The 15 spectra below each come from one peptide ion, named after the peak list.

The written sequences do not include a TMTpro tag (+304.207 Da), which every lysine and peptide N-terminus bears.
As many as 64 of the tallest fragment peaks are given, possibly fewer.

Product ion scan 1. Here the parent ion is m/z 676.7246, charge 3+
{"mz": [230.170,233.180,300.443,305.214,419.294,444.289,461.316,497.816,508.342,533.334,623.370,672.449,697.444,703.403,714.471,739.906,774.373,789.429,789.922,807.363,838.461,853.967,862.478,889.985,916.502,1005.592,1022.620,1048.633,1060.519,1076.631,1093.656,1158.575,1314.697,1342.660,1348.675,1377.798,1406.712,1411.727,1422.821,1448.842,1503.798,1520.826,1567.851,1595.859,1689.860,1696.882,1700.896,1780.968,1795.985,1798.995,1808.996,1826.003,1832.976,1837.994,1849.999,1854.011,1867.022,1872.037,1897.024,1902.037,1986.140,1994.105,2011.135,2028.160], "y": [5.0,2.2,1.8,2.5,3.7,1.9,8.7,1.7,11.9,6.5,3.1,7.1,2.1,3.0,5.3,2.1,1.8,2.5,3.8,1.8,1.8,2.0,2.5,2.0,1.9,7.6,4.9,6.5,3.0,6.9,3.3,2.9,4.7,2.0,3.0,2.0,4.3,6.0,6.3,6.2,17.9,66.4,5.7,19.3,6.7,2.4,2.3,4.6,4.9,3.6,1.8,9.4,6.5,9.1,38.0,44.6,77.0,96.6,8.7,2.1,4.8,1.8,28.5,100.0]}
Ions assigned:
508.34 → y2 +GK
623.37 → y3 +D
838.46 → y5 +SQ
1314.70 → y10
1567.85 → y12 +PR
461.32 → b1 +R
714.47 → b3 +PR
1022.62 → b6 +PPN
1093.66 → b7 +A
703.40 → b10++ +PSQ
1520.83 → b11 +D
789.43 → b12++ +G
697.44 → b3-NH3
1005.59 → b6-NH3
1076.63 → b7-NH3
1503.80 → b11-NH3
2028.16 → precursor
305.21 → tag ion
Plausible peptides:
- RPRPPNAPSQDGK [near certain, 99%]

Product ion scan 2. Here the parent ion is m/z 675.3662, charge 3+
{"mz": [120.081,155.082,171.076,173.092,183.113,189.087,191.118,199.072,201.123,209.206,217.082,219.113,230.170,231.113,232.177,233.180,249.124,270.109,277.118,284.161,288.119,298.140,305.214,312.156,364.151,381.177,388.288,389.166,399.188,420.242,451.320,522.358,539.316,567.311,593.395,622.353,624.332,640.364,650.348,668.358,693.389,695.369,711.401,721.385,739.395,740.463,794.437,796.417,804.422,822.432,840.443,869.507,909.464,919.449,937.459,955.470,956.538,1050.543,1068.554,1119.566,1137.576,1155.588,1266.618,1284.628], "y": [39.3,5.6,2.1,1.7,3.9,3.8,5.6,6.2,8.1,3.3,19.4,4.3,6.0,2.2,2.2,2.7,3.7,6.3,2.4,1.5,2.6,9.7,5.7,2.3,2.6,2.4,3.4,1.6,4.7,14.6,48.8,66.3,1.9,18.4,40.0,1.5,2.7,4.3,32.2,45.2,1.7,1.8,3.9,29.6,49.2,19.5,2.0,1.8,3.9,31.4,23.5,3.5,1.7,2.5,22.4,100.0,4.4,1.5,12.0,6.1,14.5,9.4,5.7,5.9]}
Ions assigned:
451.32 → y1 +K
522.36 → y2 +A
593.40 → y3 +A
740.46 → y4 +F
869.51 → y5 +E
956.54 → y6 +S
420.24 → b1 +D
567.31 → b2 +F
668.36 → b3 +T
739.40 → b4 +A
840.44 → b5 +T
955.47 → b6 +D
1068.55 → b7 +L
1155.59 → b8 +S
1284.63 → b9 +E
650.35 → b3-H2O
721.39 → b4-H2O
822.43 → b5-H2O
937.46 → b6-H2O
1050.54 → b7-H2O
1137.58 → b8-H2O
1266.62 → b9-H2O
539.32 → a2
640.36 → a3
711.40 → a4
155.08 → internal TA-H2O
173.09 → internal TA
183.11 → internal LS-H2O
189.09 → internal TD-CO
191.12 → internal FA-CO
199.07 → internal TD-H2O
201.12 → internal LS
217.08 → internal TD
219.11 → internal FA
231.11 → internal FT-H2O
249.12 → internal FT
270.11 → internal ATD-H2O
277.12 → internal EF
288.12 → internal ATD
364.15 → internal SEF
389.17 → internal TATD
120.08 → immonium F
305.21 → tag ion
Plausible peptides:
- DFTATDLSEFAAK [near certain, 99%]

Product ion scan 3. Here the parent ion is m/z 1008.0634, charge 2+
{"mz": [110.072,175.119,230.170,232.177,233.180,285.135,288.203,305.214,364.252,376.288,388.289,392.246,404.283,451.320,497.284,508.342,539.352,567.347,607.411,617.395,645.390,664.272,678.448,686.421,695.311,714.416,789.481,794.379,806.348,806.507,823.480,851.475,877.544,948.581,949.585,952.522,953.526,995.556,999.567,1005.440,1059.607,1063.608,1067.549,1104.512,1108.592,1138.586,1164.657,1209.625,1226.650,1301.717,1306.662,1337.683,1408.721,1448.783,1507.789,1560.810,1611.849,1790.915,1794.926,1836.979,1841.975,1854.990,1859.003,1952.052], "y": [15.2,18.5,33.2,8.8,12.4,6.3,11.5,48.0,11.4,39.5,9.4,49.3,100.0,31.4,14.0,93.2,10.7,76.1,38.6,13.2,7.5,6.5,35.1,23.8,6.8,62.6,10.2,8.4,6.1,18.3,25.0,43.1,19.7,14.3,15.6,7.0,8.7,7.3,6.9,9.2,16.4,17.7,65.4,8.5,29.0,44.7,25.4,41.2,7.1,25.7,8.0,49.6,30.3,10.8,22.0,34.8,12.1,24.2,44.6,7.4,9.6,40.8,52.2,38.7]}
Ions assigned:
451.32 → y1 +K
508.34 → y2 +G
607.41 → y3 +V
678.45 → y4 +A
806.51 → y5 +Q
877.54 → y6 +A
948.58 → y7 +A
1063.61 → y8 +D
1164.66 → y9 +T
1301.72 → y10 +H
1448.78 → y11 +F
1611.85 → y12 +Y
404.28 → b1 +V
567.35 → b2 +Y
714.42 → b3 +F
851.48 → b4 +H
952.52 → b5 +T
1067.55 → b6 +D
1138.59 → b7 +A
1209.63 → b8 +A
1337.68 → b9 +Q
1408.72 → b10 +A
1507.79 → b11 +V
789.48 → y5-NH3
376.29 → a1
539.35 → a2
686.42 → a3
823.48 → a4
285.14 → internal FH
110.07 → immonium H
305.21 → tag ion
949.59 → y7 13C
Plausible peptides:
- VYFHTDAAQAVGK [near certain, 99%]

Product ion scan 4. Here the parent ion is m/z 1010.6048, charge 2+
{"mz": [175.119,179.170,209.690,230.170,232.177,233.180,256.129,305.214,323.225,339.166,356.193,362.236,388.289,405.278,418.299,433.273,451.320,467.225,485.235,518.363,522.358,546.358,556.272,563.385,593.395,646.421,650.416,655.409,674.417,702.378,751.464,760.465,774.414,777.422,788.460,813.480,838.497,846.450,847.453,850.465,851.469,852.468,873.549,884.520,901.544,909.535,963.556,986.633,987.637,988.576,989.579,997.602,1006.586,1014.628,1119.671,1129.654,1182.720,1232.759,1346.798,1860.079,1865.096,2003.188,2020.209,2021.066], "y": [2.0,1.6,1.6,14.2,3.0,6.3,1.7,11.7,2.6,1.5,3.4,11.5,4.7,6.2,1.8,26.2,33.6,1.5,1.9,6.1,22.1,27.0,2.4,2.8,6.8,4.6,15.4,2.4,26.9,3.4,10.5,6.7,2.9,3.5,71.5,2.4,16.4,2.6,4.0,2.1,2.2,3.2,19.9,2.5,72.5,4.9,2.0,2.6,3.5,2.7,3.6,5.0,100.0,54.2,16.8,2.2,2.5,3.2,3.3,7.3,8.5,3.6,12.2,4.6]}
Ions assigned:
451.32 → y1 +K
522.36 → y2 +A
593.40 → y3 +A
650.42 → y4 +G
751.46 → y5 +T
838.50 → y6 +S
909.54 → y7 +A
1006.59 → y8 +P
1119.67 → y9 +I
1232.76 → y10 +I
1346.80 → y11 +N
362.24 → b1 +G
433.27 → b2 +A
546.36 → b3 +L
674.42 → b4 +Q
788.46 → b5 +N
901.54 → b6 +I
1014.63 → b7 +I
1182.72 → b9 +PA
988.58 → y8-H2O
884.52 → b6-NH3
997.60 → b7-NH3
405.28 → a2
518.36 → a3
646.42 → a4
760.47 → a5
873.55 → a6
986.63 → a7
2020.21 → precursor
256.13 → internal PAS
356.19 → internal LQN
485.24 → internal PASTGA
305.21 → tag ion
Plausible peptides:
- GALQNIIPASTGAAK [near certain, 99%]

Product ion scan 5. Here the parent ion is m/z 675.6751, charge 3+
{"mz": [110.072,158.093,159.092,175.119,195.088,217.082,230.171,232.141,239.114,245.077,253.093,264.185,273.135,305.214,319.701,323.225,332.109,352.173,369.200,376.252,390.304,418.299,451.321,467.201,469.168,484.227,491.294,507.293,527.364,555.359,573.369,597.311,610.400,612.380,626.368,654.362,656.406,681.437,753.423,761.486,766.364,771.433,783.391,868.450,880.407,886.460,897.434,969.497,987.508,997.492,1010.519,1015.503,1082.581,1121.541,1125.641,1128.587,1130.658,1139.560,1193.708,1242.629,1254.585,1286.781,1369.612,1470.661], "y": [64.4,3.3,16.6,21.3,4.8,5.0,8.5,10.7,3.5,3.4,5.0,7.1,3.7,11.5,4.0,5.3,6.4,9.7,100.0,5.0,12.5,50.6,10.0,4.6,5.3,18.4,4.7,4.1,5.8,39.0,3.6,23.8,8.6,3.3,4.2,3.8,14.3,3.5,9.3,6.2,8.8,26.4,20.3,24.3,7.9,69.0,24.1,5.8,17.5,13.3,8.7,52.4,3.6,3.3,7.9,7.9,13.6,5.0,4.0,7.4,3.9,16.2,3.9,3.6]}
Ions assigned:
175.12 → y1 +R
232.14 → y2 +G
369.20 → y3 +H
484.23 → y4 +D
597.31 → y5 +L
783.39 → y6 +W
897.43 → y7 +N
1010.52 → y8 +L
1139.56 → y9 +E
1254.59 → y10 +D
1369.61 → y11 +D
1470.66 → y12 +T
418.30 → b1 +L
555.36 → b2 +H
656.41 → b3 +T
771.43 → b4 +D
886.46 → b5 +D
1015.50 → b6 +E
1128.59 → b7 +L
1242.63 → b8 +N
158.09 → y1-NH3
352.17 → y3-NH3
467.20 → y4-NH3
766.36 → y6-NH3
880.41 → y7-NH3
1121.54 → y9-H2O
319.70 → b3-H2O++
753.42 → b4-H2O
868.45 → b5-H2O
997.49 → b6-H2O
390.30 → a1
527.36 → a2
987.51 → a6
195.09 → internal HG
217.08 → internal TD
239.11 → internal HT
245.08 → internal DE
253.09 → internal DH
332.11 → internal TDD
469.17 → internal HTDD
110.07 → immonium H
159.09 → immonium W
305.21 → tag ion
Plausible peptides:
- LHTDDELNWLDHGR [near certain, 99%]

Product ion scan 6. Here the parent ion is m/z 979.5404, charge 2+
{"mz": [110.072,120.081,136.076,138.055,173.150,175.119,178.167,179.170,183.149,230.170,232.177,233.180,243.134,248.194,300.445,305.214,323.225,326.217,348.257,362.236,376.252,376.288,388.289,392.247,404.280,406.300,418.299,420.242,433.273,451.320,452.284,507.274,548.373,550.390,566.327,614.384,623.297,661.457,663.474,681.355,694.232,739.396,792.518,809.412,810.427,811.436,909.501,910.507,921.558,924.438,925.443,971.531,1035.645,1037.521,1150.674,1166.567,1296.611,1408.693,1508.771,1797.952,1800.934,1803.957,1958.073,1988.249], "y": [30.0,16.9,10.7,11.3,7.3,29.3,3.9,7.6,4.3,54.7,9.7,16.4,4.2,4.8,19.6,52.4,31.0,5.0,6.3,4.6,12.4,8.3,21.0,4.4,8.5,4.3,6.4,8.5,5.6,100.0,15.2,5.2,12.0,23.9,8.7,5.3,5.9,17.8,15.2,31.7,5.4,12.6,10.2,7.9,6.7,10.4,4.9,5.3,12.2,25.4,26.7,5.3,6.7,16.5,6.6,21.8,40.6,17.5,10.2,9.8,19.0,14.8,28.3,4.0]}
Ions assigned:
451.32 → y1 +K
550.39 → y2 +V
663.47 → y3 +I
792.52 → y4 +E
921.56 → y5 +E
452.28 → b1 +F
566.33 → b2 +N
681.36 → b3 +D
809.41 → b4 +Q
924.44 → b5 +D
1037.52 → b6 +I
1166.57 → b7 +E
1408.69 → b9 +EI
1958.07 → precursor
120.08 → immonium F
305.21 → tag ion
925.44 → b5 13C
Plausible peptides:
- FNDQDIEEIVK [near certain, 99%]

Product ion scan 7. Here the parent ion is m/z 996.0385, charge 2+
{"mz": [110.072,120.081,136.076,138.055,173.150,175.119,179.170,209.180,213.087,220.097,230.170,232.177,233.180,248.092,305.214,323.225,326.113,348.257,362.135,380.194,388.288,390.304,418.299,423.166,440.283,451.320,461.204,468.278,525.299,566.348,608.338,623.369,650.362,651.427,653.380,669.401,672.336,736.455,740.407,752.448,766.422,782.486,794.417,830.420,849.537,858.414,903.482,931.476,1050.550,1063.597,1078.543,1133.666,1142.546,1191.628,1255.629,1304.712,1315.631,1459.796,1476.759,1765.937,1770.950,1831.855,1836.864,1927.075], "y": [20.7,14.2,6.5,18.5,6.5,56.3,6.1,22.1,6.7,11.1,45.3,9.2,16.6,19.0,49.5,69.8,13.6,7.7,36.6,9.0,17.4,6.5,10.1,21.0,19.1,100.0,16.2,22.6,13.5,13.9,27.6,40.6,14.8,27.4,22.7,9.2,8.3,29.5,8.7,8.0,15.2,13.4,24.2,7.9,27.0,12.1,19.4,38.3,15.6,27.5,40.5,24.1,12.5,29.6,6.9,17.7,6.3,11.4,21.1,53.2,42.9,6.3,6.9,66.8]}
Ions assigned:
451.32 → y1 +K
566.35 → y2 +D
623.37 → y3 +G
736.46 → y4 +L
849.54 → y5 +L
1133.67 → y7 +HF
468.28 → b1 +Y
525.30 → b2 +G
672.34 → b3 +M(+15.99)
858.41 → b4 +W
1142.55 → b6 +HF
1255.63 → b7 +L
1459.80 → y10-CH4SO
608.34 → b3-CH4SO
794.42 → b4-CH4SO
931.48 → b5-CH4SO
1078.54 → b6-CH4SO
1191.63 → b7-CH4SO
1304.71 → b8-CH4SO
1476.76 → b10-CH4SO
440.28 → a1
830.42 → a4
110.07 → immonium H
120.08 → immonium F
136.08 → immonium Y
305.21 → tag ion
Plausible peptides:
- YGM(+15.99)WHFLLGDK [near certain, 99%]

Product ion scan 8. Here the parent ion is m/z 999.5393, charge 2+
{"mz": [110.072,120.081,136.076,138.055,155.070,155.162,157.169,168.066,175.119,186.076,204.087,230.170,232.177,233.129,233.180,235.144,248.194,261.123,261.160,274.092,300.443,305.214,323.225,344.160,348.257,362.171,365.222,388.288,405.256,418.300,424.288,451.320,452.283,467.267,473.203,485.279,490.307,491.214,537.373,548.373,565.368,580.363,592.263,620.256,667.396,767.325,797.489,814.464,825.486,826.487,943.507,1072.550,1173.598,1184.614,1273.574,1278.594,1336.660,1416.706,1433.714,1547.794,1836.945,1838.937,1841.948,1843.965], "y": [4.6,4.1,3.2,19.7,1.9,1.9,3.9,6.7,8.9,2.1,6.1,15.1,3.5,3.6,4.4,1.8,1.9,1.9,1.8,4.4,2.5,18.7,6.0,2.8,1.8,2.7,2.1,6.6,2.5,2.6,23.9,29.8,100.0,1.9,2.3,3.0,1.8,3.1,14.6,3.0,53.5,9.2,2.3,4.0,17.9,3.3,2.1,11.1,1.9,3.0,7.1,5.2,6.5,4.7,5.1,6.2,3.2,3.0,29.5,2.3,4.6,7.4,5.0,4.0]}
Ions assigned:
451.32 → y1 +K
580.36 → y2 +E
667.40 → y3 +S
814.46 → y4 +F
943.51 → y5 +E
1072.55 → y6 +E
1173.60 → y7 +T
1336.66 → y8 +Y
1433.71 → y9 +P
452.28 → b1 +F
565.37 → b2 +I
825.49 → b4 +PY
1184.61 → b7 +TEE
424.29 → a1
537.37 → a2
797.49 → a4
233.13 → internal PY-CO
261.12 → internal PY
344.16 → internal PYT-H2O
362.17 → internal PYT
491.21 → internal PYTE
620.26 → internal PYTEE
767.33 → internal PYTEEF
120.08 → immonium F
136.08 → immonium Y
305.21 → tag ion
Plausible peptides:
- FIPYTEEFSEK [near certain, 99%]

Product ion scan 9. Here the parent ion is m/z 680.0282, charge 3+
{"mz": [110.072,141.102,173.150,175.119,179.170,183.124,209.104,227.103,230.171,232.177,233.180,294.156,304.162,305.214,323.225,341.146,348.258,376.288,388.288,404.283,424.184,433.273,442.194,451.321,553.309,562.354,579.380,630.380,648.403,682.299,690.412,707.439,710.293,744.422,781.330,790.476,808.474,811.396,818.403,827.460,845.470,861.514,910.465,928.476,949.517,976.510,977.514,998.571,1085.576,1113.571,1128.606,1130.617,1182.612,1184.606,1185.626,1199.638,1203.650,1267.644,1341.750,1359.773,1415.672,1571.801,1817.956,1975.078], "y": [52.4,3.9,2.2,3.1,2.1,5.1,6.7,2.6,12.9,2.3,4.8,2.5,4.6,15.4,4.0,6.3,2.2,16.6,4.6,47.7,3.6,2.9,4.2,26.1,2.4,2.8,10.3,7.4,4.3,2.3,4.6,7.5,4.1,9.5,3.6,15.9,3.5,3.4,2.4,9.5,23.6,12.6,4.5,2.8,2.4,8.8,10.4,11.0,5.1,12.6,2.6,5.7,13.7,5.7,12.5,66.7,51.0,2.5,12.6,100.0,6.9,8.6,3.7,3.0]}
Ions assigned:
451.32 → y1 +K
579.38 → y2 +Q
707.44 → y3 +Q
404.28 → b1 +V
630.38 → b3 +PE
744.42 → b4 +N
845.47 → b5 +T
976.51 → b6 +M
1113.57 → b7 +H
1184.61 → b8 +A
562.35 → y2-NH3
690.41 → y3-NH3
790.48 → y4-CH4SO
861.51 → y5-CH4SO
998.57 → y6-CH4SO
827.46 → b5-H2O
1267.64 → b9-CH4SO
376.29 → a1
1085.58 → a7
341.15 → internal PEN
442.19 → internal PENT
710.29 → internal PENTMH
110.07 → immonium H
305.21 → tag ion
977.51 → b6 13C
Plausible peptides:
- VPENTMHAM(+15.99)QQK [near certain, 99%]

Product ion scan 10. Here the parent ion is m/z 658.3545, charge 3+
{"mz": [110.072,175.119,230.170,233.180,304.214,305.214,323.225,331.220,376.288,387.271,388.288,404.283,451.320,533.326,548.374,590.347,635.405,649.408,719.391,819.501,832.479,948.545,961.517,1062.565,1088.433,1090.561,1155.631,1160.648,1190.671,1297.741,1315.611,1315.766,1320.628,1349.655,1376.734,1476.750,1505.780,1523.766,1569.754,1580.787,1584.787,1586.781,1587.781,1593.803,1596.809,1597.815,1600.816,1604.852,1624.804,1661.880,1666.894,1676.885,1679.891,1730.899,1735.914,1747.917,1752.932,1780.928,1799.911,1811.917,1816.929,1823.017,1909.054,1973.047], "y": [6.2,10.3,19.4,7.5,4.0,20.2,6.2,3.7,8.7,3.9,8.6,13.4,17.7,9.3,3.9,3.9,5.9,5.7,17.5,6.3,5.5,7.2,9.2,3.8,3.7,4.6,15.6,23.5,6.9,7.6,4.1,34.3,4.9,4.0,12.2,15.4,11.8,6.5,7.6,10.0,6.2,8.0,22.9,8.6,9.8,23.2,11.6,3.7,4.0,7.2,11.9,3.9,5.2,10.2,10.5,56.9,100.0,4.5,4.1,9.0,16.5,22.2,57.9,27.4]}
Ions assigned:
451.32 → y1 +K
304.21 → y2++ +R
404.28 → b1 +V
533.33 → b2 +E
590.35 → b3 +G
719.39 → b4 +E
832.48 → b5 +L
961.52 → b6 +E
1090.56 → b7 +E
819.50 → y4-CH4SO
948.55 → y5-CH4SO
1190.67 → y7-CH4SO
1376.73 → y9-CH4SO
1505.78 → y10-CH4SO
376.29 → a1
1062.57 → a7
1973.05 → precursor
305.21 → tag ion
Plausible peptides:
- VEGELEEM(+15.99)ERK [very likely, 90%]

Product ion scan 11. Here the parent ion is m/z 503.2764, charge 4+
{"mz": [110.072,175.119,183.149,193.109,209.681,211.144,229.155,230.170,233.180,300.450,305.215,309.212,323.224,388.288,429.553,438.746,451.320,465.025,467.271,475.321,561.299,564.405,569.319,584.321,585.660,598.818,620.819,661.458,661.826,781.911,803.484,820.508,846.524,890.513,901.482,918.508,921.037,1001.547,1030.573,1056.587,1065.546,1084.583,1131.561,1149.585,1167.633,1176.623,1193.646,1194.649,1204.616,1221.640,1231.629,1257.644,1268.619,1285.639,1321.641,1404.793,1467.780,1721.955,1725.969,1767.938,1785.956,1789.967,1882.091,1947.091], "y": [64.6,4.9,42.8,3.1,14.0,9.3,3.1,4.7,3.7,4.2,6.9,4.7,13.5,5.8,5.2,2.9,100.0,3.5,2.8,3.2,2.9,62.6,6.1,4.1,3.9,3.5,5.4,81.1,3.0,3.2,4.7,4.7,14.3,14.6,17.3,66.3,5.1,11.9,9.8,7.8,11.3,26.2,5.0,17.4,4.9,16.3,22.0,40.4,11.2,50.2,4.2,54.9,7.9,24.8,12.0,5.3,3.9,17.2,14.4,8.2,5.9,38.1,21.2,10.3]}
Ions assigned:
451.32 → y1 +K
564.41 → y2 +L
661.46 → y3 +P
309.21 → b2++ +RR
803.48 → b4 +GE
918.51 → b5 +D
1065.55 → b6 +M(+15.99)
901.48 → b5-NH3
1001.55 → b6-CH4SO
1285.64 → b8-CH4SO
890.51 → a5
110.07 → immonium H
305.22 → tag ion
Plausible peptides:
- RRGEDM(+15.99)M(+15.99)HPLK [near certain, 99%]

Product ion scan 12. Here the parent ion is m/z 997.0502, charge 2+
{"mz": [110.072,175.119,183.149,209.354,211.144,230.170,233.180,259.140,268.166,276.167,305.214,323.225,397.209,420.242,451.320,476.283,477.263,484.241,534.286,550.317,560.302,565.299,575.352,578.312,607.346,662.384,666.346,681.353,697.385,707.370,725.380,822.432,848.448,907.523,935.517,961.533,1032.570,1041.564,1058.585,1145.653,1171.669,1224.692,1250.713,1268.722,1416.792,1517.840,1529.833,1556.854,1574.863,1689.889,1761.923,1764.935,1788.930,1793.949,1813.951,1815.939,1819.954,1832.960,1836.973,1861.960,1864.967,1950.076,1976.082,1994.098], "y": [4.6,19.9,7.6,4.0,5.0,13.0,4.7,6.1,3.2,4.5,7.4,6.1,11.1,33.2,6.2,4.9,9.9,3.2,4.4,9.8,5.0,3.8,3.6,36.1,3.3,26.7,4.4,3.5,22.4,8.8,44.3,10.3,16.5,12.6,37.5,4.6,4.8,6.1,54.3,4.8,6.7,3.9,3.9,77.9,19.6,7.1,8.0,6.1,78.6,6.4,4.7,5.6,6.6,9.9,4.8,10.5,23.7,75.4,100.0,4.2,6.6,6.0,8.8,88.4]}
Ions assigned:
175.12 → y1 +R
276.17 → y2 +T
476.28 → y4 +TV
575.35 → y5 +V
662.38 → y6 +S
848.45 → y8 +GE
961.53 → y9 +I
1058.59 → y10 +P
1171.67 → y11 +L
1268.72 → y12 +P
420.24 → b1 +D
477.26 → b2 +G
578.31 → b3 +T
725.38 → b4 +F
822.43 → b5 +P
935.52 → b6 +L
1032.57 → b7 +P
1145.65 → b8 +I
259.14 → y2-NH3
1041.56 → y10-NH3
1250.71 → y12-H2O
560.30 → b3-H2O
707.37 → b4-H2O
550.32 → a3
697.39 → a4
907.52 → a6
183.15 → internal PL-CO
211.14 → internal PL
268.17 → internal PIG
397.21 → internal PIGE
484.24 → internal PIGES
607.35 → internal PLPIGE
305.21 → tag ion
Plausible peptides:
- DGTFPLPIGESVTVTR [near certain, 99%]

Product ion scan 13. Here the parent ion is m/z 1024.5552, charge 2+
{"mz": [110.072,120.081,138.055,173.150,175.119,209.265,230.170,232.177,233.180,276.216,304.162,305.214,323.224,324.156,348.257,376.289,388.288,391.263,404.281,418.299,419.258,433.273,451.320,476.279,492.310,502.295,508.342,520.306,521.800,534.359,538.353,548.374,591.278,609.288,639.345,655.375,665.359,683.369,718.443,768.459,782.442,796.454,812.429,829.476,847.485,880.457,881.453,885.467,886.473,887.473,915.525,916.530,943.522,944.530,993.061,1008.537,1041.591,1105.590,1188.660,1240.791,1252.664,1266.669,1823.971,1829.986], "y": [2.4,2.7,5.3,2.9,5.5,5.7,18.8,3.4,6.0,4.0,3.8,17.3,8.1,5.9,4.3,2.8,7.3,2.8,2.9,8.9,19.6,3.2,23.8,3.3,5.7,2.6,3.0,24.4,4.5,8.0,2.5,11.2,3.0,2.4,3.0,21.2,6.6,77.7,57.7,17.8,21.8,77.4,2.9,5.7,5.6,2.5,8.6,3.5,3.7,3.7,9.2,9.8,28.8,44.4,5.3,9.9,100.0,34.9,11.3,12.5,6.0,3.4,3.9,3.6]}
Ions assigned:
451.32 → y1 +K
782.44 → y4 +PSM(+15.99)
1008.54 → y6 +PE
1105.59 → y7 +P
1252.66 → y8 +F
419.26 → b1 +N
520.31 → b2 +T
683.37 → b3 +Y
796.45 → b4 +I
943.52 → b5 +F
1266.67 → b8 +PPE
534.36 → y2-CH4SO
718.44 → y4-CH4SO
847.49 → y5-CH4SO
1041.59 → y7-CH4SO
1188.66 → y8-CH4SO
502.30 → b2-H2O
665.36 → b3-H2O
391.26 → a1
492.31 → a2
655.38 → a3
768.46 → a4
915.53 → a5
324.16 → internal PPE
120.08 → immonium F
305.21 → tag ion
916.53 → a5 13C
Plausible peptides:
- NTYIFPPEPSM(+15.99)K [near certain, 98%]

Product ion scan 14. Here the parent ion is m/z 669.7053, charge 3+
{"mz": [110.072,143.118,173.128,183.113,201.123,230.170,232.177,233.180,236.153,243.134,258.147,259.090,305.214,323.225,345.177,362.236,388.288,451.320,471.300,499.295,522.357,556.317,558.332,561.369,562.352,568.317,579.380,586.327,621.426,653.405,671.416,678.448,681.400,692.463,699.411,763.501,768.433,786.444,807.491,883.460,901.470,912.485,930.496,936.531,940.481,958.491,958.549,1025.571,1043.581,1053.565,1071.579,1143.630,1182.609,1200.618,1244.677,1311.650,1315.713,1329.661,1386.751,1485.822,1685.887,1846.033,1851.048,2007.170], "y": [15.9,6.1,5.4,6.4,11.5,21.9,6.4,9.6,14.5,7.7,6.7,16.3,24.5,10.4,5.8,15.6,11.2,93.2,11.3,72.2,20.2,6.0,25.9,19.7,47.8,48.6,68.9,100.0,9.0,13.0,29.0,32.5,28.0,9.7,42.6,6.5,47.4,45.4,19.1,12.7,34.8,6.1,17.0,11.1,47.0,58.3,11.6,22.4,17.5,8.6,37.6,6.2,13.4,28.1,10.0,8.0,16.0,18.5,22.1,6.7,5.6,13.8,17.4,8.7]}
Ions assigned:
451.32 → y1 +K
579.38 → y2 +Q
678.45 → y3 +V
807.49 → y4 +E
936.53 → y5 +E
362.24 → b1 +G
499.30 → b2 +H
586.33 → b3 +S
699.41 → b4 +L
786.44 → b5 +S
901.47 → b6 +D
958.49 → b7 +G
1071.58 → b8 +L
1200.62 → b9 +E
1329.66 → b10 +E
561.37 → y2-H2O
562.35 → y2-NH3
568.32 → b3-H2O
681.40 → b4-H2O
768.43 → b5-H2O
883.46 → b6-H2O
940.48 → b7-H2O
1053.57 → b8-H2O
1182.61 → b9-H2O
1311.65 → b10-H2O
471.30 → a2
558.33 → a3
671.42 → a4
930.50 → a7
1043.58 → a8
173.13 → internal SL-CO
183.11 → internal SL-H2O
201.12 → internal SL
243.13 → internal LE
259.09 → internal EE
110.07 → immonium H
305.21 → tag ion
Plausible peptides:
- GHSLSDGLEEVQK [near certain, 99%]

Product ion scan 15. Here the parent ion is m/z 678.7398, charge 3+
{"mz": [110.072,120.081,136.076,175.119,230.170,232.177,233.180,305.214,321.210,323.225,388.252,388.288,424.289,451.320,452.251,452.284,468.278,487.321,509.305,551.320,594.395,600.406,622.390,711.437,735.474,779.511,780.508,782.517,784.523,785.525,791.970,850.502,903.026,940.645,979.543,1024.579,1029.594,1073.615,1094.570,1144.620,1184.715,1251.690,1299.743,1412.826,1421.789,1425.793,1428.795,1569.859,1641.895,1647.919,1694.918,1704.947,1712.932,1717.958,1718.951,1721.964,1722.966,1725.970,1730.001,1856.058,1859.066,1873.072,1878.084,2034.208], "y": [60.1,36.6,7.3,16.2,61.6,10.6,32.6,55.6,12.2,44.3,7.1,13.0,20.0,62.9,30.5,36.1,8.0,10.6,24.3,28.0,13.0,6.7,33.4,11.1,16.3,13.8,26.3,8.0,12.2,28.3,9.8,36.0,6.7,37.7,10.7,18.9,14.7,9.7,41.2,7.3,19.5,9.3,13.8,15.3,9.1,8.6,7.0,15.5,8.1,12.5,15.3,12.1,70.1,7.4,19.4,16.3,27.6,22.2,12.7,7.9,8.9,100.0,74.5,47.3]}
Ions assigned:
451.32 → y1 +K
940.65 → y3 +GK
1184.72 → y5 +ED
1299.74 → y6 +D
1412.83 → y7 +L
791.97 → y9++ +GL
452.28 → b1 +F
509.31 → b2 +G
622.39 → b3 +L
735.47 → b4 +L
850.50 → b5 +D
979.54 → b6 +E
1094.57 → b7 +D
424.29 → a1
594.40 → a3
2034.21 → precursor
120.08 → immonium F
305.21 → tag ion
Plausible peptides:
- FGLLDEDGKK [near certain, 99%]

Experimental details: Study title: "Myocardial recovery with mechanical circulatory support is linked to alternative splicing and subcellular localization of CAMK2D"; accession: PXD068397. The biological material was derived from Homo sapiens. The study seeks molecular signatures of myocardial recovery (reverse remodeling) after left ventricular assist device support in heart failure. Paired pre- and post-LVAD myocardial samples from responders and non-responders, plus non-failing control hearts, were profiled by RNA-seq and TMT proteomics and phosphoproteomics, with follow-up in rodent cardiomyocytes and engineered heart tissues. Proteins were digested with trypsin. For these measurements the instrument was Q Exactive HF-X. Note that fragments of known charge are reported as if singly charged.